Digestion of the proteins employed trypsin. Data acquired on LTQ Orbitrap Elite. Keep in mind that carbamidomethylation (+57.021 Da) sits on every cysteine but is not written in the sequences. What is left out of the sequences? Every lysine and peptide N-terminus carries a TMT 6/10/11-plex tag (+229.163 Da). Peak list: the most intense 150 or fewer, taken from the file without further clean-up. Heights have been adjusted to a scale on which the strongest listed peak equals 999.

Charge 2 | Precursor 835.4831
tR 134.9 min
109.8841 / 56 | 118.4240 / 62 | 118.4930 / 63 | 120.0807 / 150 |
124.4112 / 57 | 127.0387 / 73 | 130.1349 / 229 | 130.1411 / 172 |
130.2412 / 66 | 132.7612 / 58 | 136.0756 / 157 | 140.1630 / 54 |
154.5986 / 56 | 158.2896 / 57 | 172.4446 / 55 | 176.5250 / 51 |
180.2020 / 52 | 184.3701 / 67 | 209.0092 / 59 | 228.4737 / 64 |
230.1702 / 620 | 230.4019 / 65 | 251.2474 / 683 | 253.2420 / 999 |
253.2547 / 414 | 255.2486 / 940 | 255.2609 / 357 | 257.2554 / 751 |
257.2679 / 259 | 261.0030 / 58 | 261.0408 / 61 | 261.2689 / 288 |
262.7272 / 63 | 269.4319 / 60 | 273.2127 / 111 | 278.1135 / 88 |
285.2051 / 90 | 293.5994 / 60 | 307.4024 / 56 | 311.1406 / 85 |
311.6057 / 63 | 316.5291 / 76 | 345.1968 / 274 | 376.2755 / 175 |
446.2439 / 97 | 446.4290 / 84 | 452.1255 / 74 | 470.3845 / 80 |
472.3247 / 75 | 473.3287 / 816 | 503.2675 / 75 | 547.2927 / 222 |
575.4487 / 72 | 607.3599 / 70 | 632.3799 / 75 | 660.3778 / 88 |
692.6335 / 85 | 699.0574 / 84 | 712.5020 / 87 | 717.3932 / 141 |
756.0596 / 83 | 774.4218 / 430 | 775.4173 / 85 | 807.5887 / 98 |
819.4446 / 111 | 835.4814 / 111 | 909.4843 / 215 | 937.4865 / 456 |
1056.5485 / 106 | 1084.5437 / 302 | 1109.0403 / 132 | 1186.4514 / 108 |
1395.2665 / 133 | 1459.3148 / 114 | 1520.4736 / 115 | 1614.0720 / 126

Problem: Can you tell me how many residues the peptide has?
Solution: The peptide has 11 residues.

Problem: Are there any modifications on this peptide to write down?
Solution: No modification to report.

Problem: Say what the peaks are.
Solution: y2 473.33 | tag ion 230.17 | b7 937.49 | b6 774.42 | b8 1084.54 | b1 345.20 | tag reporter 130.13 | b3 547.29 | a7 909.48 | y1 376.28 | tag reporter 130.14 | immonium Y 136.08 | immonium F 120.08 | b5 717.39 | precursor++ 835.48 | b2 446.24 | b4 660.38 | internal-GGY 278.11 | a4 632.38

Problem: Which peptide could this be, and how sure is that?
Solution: DTTLGGYFIPK, 99%

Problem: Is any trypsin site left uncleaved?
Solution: The peptide contains none.

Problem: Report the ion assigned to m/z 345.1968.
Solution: The ion b1 accounts for m/z 345.1968: the first residue (D), charge 1+.